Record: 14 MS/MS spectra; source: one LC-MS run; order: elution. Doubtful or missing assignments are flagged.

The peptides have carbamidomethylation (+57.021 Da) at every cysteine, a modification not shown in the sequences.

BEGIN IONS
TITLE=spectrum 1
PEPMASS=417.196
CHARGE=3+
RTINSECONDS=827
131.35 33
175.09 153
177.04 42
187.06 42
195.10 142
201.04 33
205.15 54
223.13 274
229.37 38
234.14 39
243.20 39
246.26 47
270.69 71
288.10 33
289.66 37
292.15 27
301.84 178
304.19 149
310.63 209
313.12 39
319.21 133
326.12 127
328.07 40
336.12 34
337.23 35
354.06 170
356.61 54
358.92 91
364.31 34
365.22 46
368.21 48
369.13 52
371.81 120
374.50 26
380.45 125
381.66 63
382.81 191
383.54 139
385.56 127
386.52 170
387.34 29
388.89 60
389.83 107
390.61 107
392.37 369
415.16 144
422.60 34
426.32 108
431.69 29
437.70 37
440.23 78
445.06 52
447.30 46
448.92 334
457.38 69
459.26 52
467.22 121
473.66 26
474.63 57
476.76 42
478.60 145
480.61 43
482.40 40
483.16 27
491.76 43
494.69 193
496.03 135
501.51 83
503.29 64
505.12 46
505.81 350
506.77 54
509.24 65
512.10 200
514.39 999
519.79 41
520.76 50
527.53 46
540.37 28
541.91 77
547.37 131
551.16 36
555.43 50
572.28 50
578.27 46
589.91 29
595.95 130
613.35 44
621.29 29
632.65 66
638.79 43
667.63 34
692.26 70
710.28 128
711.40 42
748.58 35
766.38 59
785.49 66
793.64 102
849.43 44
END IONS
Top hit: (fo)-GHMLENHVER
Confidence: 0.90
Explained intensity: 34% | Precursor neutral mass: 1248.566 Da
Annotated peaks:
- 514.39: y8++
- 392.37: y6++
- 448.92: y7++
- 223.13: b2
- 354.06: b3
- 175.09: y1
- 304.19: y2
- 415.16: b7-H2O++
- 195.10: a2
- 710.28: b6
- 326.12: a3
- 467.22: b4
- 711.40: b6 iso1
- 336.12: b3-H2O
- 540.37: y4

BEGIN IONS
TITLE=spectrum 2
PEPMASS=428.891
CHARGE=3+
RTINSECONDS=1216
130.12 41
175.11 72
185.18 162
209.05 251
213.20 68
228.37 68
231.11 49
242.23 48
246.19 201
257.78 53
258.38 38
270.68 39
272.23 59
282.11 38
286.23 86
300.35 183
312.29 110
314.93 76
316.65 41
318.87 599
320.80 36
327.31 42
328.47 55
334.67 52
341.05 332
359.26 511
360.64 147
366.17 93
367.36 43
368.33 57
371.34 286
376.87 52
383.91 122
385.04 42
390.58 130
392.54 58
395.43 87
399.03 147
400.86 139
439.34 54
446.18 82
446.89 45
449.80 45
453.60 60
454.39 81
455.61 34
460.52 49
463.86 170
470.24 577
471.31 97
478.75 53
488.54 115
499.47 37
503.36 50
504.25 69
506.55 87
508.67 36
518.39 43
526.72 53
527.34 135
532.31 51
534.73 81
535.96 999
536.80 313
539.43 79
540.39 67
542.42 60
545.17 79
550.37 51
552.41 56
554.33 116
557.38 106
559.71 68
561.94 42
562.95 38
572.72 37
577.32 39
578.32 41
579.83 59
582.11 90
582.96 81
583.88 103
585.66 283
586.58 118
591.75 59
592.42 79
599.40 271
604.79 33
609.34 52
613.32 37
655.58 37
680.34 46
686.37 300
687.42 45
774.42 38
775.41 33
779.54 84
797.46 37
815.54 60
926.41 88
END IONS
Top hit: DRVVEES(-h2o)ELAR
Confidence: 0.85
Explained intensity: 31% | Precursor neutral mass: 1283.651 Da
Annotated peaks:
- 470.24: b4
- 359.26: y3
- 686.37: y6
- 371.34: b3
- 585.66: y10++
- 599.40: b5
- 246.19: y2
- 300.35: b5++
- 463.86: b8++
- 488.54: y4
- 557.38: y5
- 471.31: b4 iso1
- 926.41: b8
- 175.11: y1
- 815.54: y7
- 272.23: b2
- 687.42: y6 iso1

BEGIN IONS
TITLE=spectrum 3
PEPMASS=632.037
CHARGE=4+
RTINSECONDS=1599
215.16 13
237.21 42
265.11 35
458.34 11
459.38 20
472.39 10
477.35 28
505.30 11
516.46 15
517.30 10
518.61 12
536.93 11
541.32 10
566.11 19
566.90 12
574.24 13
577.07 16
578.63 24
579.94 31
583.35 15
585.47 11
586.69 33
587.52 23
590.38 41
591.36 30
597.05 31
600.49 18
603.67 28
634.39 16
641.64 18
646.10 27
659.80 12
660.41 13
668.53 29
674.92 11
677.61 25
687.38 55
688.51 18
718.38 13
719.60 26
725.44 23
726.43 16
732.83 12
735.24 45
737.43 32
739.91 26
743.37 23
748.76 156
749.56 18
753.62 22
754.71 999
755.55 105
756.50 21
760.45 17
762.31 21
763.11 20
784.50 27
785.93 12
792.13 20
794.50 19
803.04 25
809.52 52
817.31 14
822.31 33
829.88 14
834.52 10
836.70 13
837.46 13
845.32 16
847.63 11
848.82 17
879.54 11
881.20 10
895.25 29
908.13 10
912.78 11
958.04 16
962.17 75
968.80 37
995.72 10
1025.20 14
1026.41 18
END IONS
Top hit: TYSDHPEKVN(deam)KDDEEFIESNK
Confidence: 0.90
Explained intensity: 47% | Precursor neutral mass: 2524.119 Da
Annotated peaks:
- 754.71: y19+++
- 748.76: y19-H2O+++ or y19-NH3+++
- 237.21: a2
- 590.38: y5
- 265.11: b2
- 737.43: y6
- 477.35: y4
- 784.50: y13++
- 677.61: y11++

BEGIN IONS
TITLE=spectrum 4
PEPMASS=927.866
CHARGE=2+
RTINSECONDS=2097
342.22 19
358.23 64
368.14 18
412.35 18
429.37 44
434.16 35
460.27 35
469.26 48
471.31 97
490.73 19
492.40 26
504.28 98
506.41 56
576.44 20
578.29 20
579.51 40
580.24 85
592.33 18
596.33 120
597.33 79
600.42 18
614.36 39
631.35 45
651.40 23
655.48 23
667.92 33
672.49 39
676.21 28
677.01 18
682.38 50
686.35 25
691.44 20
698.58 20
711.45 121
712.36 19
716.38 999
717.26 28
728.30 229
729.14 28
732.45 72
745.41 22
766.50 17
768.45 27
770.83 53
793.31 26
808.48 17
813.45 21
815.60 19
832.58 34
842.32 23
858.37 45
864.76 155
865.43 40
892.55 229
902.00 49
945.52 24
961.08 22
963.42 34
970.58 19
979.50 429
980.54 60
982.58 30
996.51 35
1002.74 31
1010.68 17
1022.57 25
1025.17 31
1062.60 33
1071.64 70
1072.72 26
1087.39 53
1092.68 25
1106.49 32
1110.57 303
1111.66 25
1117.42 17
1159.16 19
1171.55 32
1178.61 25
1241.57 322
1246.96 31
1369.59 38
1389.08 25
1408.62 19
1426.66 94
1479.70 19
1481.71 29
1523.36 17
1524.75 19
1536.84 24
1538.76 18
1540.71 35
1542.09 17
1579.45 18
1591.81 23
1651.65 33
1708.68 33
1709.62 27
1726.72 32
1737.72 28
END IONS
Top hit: QGENGQMMSCTCLGN(-nh3)GK
Confidence: 0.75
Precursor neutral mass: 1853.717 Da
Annotated peaks:
- 979.50: y9
- 1241.57: y11
- 1110.57: y10
- 728.30: b7-NH3
- 892.55: y8
- 596.33: b6-H2O
- 471.31: y5
- 1426.66: y13
- 732.45: y7
- 358.23: y4
- 980.54: y9 iso1
- 469.26: b5-NH3
- 858.37: b8-H2O
- 631.35: y6
- 429.37: b4
- 1369.59: y12
- 1540.71: y14
- 963.42: b9
- 1651.65: b15
- 1708.68: b16
- 1726.72: y16
- 1106.49: b10-NH3
- 729.14: b7-NH3 iso1
- 1709.62: b16 iso1
- 1111.66: y10 iso1
- 945.52: b9-H2O
- 745.41: b7
- 1408.62: y13-H2O

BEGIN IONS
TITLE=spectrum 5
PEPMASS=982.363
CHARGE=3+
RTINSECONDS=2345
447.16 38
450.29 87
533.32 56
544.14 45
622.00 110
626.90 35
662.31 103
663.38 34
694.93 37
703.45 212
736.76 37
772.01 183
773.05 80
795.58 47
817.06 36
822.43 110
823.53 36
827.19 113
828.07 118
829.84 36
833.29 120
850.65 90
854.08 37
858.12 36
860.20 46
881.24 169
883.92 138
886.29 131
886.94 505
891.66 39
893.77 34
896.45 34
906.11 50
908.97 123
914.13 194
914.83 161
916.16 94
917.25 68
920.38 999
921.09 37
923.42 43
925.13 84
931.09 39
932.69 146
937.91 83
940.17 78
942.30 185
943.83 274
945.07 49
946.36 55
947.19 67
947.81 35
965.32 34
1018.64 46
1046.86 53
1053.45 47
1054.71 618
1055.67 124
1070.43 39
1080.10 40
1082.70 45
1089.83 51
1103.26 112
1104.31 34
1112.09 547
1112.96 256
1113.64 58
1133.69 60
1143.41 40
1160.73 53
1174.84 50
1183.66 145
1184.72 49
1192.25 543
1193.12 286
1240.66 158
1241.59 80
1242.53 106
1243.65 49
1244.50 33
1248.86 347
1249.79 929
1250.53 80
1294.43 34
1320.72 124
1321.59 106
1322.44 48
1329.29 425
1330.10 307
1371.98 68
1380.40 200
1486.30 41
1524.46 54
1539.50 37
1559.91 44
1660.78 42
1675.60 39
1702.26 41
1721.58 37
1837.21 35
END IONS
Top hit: DATCNCDYNCQHYMECCPDFKR isolated at M+1
Confidence: 0.90
Explained intensity: 40% | Precursor neutral mass: 2944.067 Da (M+1 peak)
Annotated peaks:
- 920.38: y20+++
- 1054.71: y15++
- 1112.09: y16++
- 1192.25: y17++
- 1329.29: y19++
- 1248.86: y18++
- 943.83: y21+++
- 703.45: y10++ or y15+++
- 772.01: y11++
- 833.29: y18+++
- 822.43: y6
- 622.00: y9++
- 1242.53: y9
- 662.31: y5
- 916.16: y13++
- 450.29: y3
- 1243.65: y9 iso1
- 544.14: b5-H2O
- 1539.50: b12
- 823.53: y6 iso1
- 663.38: y5 iso1

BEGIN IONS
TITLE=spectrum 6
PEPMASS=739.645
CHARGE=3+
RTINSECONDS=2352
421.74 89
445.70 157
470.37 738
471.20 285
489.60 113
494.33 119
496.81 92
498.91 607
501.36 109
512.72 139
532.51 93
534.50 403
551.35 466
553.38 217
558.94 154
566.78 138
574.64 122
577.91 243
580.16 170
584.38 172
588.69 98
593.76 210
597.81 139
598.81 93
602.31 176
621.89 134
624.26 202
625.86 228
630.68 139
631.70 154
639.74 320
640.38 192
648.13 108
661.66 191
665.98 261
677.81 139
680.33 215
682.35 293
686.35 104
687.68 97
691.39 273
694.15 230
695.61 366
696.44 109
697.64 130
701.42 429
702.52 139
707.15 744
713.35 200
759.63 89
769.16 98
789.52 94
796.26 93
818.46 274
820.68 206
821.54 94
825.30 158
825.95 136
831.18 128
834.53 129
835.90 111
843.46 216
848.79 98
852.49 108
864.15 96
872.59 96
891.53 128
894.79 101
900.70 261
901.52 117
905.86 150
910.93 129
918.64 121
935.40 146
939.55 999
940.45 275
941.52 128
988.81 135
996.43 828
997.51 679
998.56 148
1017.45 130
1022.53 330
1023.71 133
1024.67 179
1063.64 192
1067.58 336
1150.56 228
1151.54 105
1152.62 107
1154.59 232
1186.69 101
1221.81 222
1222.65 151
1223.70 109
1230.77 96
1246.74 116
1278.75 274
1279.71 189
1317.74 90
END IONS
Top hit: KED(-h2o)SCQLGYSAGPCMGMTSR
Confidence: 0.55
Runners-up: KEDS(-h2o)CQLGYSAGPCMGMTSR (0.25); KE(-h2o)DSCQLGYSAGPCMGMTSR (0.05)
The fragments leave the site open.
Precursor neutral mass: 2215.913 Da
Annotated peaks for the leading candidate:
- 939.55: y8
- 996.43: y9
- 470.37: y8++
- 498.91: y9++
- 551.35: y5
- 534.50: y10++
- 1067.58: y10
- 639.74: b12++
- 682.35: y6
- 940.45: y8 iso1
- 1278.75: b12
- 577.91: y11++
- 1154.59: y11
- 1150.56: b10
- 843.46: b7
- 1063.64: b9
- 1279.71: b12 iso1
- 602.31: b5
- 494.33: y4
- 1151.54: b10 iso1
- 532.51: b9++
- 1317.74: y12

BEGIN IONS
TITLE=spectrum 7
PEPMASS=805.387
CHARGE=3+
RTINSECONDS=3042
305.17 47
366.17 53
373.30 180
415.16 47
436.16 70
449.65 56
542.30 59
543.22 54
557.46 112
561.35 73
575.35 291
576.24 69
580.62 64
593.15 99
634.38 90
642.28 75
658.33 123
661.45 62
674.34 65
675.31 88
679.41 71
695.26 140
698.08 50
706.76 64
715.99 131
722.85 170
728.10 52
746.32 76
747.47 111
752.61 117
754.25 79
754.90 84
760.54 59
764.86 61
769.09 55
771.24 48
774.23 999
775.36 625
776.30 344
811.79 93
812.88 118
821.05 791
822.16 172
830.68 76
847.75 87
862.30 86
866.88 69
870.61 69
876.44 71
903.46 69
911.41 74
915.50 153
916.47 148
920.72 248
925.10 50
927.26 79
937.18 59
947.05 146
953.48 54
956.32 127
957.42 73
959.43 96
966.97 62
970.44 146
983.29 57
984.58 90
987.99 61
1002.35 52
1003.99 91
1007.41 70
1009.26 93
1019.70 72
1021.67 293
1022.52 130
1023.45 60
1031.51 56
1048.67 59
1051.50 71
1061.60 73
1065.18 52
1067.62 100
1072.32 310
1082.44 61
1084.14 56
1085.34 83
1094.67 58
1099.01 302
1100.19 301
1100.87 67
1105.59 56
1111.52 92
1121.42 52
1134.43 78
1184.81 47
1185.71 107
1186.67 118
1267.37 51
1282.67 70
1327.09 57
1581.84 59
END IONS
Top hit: RQECSIPVCGQD(-h2o)QVTVAMTPR
Confidence: 0.85
Explained intensity: 36% | Precursor neutral mass: 2413.139 Da
Annotated peaks:
- 774.23: b6
- 821.05: y15++
- 1072.32: b19++
- 1021.67: b18++
- 575.35: y5
- 920.72: b16++ or y17++
- 373.30: y3
- 722.85: y13++
- 970.44: b8
- 947.05: b17-H2O++
- 956.32: b17++
- 658.33: b11++
- 1111.52: b20-H2O++
- 984.58: y9-H2O
- 576.24: y5 iso1
- 674.34: y6
- 706.76: b12++
- 953.48: b8-NH3

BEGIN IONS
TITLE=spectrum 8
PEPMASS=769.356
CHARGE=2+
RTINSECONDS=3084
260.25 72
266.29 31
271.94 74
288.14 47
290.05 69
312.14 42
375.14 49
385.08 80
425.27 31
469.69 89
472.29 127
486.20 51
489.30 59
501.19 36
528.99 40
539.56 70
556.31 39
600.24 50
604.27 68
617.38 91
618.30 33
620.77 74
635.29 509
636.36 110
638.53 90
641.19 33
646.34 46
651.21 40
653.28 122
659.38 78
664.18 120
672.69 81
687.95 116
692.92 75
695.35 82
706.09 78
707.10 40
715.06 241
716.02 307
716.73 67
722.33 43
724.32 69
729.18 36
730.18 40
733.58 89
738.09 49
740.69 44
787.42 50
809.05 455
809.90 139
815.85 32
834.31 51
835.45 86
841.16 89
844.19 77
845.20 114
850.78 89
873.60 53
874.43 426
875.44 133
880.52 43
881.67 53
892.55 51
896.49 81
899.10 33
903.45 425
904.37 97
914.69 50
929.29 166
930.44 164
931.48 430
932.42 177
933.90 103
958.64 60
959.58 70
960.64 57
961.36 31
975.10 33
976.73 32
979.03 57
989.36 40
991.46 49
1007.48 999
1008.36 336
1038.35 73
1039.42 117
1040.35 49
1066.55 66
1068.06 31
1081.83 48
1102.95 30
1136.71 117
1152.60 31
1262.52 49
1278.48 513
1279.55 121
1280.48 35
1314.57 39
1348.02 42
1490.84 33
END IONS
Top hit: (fo)-CTLKPCDYPDIK
Confidence: 0.85
Explained intensity: 36% | Precursor neutral mass: 1536.697 Da
Annotated peaks:
- 1007.48: y8
- 1278.48: b10
- 635.29: y5
- 903.45: b7
- 1008.36: y8 iso1
- 472.29: y4
- 1279.55: b10 iso1
- 636.36: y5 iso1
- 904.37: b7 iso1
- 617.38: y5-H2O
- 385.08: b3-H2O
- 271.94: b2-H2O
- 260.25: y2
- 290.05: b2
- 1066.55: b8
- 892.55: y7-H2O
- 600.24: a5
- 989.36: y8-H2O

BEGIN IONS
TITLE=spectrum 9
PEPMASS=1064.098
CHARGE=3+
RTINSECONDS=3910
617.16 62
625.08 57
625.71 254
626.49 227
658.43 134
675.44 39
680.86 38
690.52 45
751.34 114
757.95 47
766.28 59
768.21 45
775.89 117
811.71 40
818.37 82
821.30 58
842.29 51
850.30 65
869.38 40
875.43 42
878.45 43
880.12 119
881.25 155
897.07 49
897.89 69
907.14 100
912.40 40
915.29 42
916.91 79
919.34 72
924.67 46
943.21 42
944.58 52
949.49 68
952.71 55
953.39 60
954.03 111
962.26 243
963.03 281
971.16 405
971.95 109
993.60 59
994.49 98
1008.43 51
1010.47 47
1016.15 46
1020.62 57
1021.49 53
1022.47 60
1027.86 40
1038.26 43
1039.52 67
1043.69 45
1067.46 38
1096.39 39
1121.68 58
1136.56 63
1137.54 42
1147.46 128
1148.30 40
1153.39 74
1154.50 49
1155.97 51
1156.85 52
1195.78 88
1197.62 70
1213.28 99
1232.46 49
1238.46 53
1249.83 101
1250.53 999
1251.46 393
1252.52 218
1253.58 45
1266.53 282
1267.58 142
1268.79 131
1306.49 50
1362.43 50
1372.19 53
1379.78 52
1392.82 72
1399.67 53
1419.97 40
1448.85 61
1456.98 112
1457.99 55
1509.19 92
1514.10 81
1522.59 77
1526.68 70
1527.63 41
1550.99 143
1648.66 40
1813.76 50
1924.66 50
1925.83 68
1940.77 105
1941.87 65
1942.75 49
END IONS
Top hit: RQEEDCTFSIMENN(deam)GQPCINDDEEMK
Confidence: 0.80
Runners-up: RQEEDCTFSIMEN(deam)NGQPCINDDEEMK (0.10)
The fragments leave the site open.
Precursor neutral mass: 3189.272 Da
Annotated peaks for the leading candidate:
- 1250.53: y10
- 971.16: b16++
- 1251.46: y10 iso1
- 1266.53: b10
- 963.03: y16++
- 625.71: y10++
- 1267.58: b10 iso1
- 658.43: b5
- 1147.46: b19-NH3++ or b19-H2O++
- 880.12: y7
- 775.89: y13++
- 1456.98: b24++
- 954.03: y16-H2O++
- 1940.77: b16
- 907.14: b15++
- 1213.28: b20++
- 818.37: b6
- 1522.59: b25++
- 919.34: b7
- 1526.68: b12
- 1925.83: y16 iso1
- 1941.87: b16 iso1
- 766.28: y6
- 1155.97: b19++
- 1924.66: y16
- 1232.46: y10-H2O
- 878.45: b14++
- 1527.63: b12 iso1

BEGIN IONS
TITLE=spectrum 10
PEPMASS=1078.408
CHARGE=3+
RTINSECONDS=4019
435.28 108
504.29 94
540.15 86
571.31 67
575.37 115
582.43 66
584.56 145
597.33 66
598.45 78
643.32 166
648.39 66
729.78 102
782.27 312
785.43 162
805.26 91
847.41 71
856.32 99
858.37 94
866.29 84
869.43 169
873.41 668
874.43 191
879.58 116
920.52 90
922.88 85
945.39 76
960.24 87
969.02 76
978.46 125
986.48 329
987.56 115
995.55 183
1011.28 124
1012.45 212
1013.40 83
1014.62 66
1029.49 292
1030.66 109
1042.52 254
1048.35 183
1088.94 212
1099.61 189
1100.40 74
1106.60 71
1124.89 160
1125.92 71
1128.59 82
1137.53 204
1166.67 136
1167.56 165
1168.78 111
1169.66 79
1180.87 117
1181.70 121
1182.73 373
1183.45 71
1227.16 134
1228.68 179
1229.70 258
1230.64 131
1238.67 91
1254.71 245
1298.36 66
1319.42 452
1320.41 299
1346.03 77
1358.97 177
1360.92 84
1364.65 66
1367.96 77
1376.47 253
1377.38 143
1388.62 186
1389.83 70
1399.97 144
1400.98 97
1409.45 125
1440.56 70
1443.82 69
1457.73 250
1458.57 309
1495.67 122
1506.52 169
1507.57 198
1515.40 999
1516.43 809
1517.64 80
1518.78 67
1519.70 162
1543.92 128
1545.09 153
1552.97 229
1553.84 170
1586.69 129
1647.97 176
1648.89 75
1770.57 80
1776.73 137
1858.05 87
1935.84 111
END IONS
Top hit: RYDYCDILECEEECMHCSGEN(deam)YDGK
Confidence: 0.25
Runners-up: RYDYCDILECEEECMHCSGENYDGK isolated at M+1 (0.05)
Either deamidation, or the instrument picked a heavier isotope.
Precursor neutral mass: 3232.202 Da
Annotated peaks for the leading candidate:
- 1515.40: b23++
- 873.41: b6
- 1319.42: b20++
- 1182.73: b17++
- 986.48: b7
- 1458.57: y12
- 1229.70: y20-H2O++
- 1376.47: b21++
- 1457.73: y23++
- 1254.71: b19++
- 1012.45: y9-H2O
- 874.43: b6 iso1
- 1099.61: b8
- 1388.62: b10
- 1228.68: b9
- 1167.56: y10
- 1399.97: y22++
- 1180.87: y19++
- 879.58: b13-H2O++ or y21+++
- 987.56: b7 iso1
- 1935.84: b14
- 435.28: b3
- 729.78: y12++
- 856.32: b6-NH3
- 1238.67: y20++
- 598.45: b4
- 1440.56: y12-H2O
- 597.33: y5

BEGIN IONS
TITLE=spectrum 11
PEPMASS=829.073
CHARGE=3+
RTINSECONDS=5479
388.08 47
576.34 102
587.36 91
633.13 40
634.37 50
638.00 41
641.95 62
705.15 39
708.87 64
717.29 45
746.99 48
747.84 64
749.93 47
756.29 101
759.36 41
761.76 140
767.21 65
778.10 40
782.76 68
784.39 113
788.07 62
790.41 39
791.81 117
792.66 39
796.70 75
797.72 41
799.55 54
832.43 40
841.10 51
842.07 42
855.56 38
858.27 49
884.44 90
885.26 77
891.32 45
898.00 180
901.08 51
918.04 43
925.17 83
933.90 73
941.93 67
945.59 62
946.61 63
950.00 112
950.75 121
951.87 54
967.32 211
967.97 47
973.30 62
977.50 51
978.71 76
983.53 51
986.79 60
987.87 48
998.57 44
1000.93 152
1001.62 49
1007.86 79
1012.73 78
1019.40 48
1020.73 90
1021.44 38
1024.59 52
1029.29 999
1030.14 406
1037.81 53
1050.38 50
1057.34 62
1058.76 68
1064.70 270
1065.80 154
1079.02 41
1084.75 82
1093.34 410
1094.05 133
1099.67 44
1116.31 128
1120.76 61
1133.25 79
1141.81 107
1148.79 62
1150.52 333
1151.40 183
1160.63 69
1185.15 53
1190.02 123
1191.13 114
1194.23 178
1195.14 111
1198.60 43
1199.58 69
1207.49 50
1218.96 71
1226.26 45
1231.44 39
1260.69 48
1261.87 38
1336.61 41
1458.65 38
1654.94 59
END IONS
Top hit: VSNGAGTMSVSLVADENPFAQGALK with a sodium ion in place of a proton (+21.982 Da); the site is not settled
Confidence: 0.90
Precursor neutral mass: 2484.197 Da
Annotated peaks:
- 1029.29: y20++
- 1093.34: y22++
- 1150.52: y23++
- 1064.70: y21++
- 1000.93: y19++
- 761.76: b16-H2O++
- 791.81: y15++
- 950.00: y18++ or b19++
- 587.36: y6 or b7
- 884.44: y17++
- 747.84: y14++
- 945.59: y9
- 641.95: y12++
- 841.10: y16++

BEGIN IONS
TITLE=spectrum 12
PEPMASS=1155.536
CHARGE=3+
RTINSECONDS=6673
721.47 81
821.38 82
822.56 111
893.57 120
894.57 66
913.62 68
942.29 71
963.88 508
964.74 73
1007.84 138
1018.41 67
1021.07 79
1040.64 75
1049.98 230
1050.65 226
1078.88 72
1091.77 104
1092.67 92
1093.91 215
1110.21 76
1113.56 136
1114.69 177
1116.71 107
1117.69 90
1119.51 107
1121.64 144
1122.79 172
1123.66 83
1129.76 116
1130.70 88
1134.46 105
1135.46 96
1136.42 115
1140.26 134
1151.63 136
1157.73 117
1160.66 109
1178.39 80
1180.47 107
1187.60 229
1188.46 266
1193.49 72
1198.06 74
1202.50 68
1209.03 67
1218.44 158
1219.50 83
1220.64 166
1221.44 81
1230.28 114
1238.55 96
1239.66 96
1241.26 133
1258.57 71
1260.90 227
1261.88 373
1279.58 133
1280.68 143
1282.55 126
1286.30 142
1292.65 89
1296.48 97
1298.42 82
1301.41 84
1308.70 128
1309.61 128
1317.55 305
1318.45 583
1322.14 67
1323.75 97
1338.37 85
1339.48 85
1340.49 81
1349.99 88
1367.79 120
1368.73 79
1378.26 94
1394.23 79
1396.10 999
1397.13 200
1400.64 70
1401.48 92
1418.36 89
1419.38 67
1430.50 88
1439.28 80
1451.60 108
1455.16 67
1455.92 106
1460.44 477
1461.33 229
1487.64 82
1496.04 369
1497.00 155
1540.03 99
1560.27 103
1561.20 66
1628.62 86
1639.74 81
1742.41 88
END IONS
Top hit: GECQAEGVLFFQ(deam)GDREWFWDLATGTMKER
Confidence: 0.30
Precursor neutral mass: 3463.586 Da
Annotated peaks:
- 1396.10: y23++
- 963.88: y15++
- 1460.44: y24++
- 1496.04: y25++
- 1317.55: y21++
- 1187.60: y19++
- 1121.64: y10
- 893.57: y8
- 1230.28: b20++
- 822.56: y7
- 1238.55: b11
- 1639.74: y27++
- 721.47: y6
- 1021.07: y16++
- 1322.14: b22++
- 894.57: y8 iso1

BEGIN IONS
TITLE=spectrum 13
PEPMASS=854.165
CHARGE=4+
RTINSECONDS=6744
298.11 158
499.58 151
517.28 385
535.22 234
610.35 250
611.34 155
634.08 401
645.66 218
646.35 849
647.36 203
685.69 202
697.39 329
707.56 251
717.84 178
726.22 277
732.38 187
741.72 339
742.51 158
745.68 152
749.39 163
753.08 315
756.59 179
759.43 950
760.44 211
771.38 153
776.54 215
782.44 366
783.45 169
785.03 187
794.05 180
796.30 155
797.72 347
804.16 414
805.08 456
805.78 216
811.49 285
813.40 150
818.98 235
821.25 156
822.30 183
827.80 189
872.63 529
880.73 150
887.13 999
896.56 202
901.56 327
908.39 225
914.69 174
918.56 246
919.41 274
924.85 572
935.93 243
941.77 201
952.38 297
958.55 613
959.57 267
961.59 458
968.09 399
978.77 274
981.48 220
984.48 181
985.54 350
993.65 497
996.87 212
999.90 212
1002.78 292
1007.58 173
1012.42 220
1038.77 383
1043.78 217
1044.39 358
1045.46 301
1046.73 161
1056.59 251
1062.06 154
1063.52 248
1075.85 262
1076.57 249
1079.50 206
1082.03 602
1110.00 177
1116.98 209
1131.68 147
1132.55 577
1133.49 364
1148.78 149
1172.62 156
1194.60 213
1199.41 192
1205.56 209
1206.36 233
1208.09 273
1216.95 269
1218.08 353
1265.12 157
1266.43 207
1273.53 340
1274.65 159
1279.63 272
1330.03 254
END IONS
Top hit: AAPSEVAAIAPGEGDGGGGGFGSWLDGRLEALGVDR isolated at M+2
Confidence: 0.15
Runners-up: DSLNSSRPISKPAETPTQIQEMFDEVSYNK isolated at M+2 (0.15)
Another sequence also explains some of the peaks.
Precursor neutral mass: 3412.631 Da (M+2 peak)
Annotated peaks for the leading candidate:
- 759.43: y7
- 872.63: y8
- 1038.77: y21++
- 697.39: b8
- 811.49: b20++
- 981.48: y19++
- 760.44: y7 iso1
- 1266.43: y26++

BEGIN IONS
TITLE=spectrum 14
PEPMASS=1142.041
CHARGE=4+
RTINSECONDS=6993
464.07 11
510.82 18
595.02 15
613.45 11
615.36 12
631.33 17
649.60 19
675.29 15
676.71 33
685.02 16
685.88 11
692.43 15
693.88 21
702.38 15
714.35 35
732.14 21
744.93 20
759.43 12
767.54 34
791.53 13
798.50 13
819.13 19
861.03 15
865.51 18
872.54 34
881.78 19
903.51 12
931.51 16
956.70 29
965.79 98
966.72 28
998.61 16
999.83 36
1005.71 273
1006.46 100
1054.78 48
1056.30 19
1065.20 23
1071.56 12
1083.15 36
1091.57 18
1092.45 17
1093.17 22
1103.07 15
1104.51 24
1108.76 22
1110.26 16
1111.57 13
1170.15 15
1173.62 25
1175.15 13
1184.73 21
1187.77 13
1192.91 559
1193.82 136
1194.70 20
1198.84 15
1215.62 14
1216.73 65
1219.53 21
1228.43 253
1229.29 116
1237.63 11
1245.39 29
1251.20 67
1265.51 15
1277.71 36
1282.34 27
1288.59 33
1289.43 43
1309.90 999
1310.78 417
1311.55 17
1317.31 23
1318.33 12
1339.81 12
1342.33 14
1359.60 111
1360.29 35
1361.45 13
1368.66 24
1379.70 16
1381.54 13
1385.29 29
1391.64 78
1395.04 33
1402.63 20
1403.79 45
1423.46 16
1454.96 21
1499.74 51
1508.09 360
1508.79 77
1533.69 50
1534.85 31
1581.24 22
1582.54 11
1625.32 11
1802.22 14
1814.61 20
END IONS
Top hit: unknown
Precursor neutral mass: 4564.135 Da

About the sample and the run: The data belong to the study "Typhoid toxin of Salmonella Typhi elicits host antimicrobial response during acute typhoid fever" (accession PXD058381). Origin (species): Homo sapiens. The digest was prepared with trypsin. The spectra come from LTQ Orbitrap Elite, and fragmentation was by CID. Expect fragment mass errors of up to 0.5 m/z.